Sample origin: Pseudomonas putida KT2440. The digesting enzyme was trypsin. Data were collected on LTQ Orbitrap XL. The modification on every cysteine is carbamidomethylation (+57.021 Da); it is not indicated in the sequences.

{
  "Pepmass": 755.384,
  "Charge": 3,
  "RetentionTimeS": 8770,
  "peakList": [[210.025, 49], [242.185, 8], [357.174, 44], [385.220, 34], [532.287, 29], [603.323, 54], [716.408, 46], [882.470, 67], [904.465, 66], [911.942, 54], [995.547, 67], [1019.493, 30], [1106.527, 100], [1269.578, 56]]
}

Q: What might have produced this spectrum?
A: LKAEPGASGALYSDGMLAFHTK
Chance of being right: 99%

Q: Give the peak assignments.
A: 242.185 is b2, 385.220 is y3, 532.287 is y4, 603.323 is y5, 716.408 is y6, 882.470 is b10, 904.465 is y8, 911.942 is y18²⁺, 995.547 is b11, 1019.493 is y9, 1106.527 is y10, 1269.578 is y11

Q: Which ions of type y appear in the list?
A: y3, y4, y5, y6, y8, y9, y10, y11 and y18.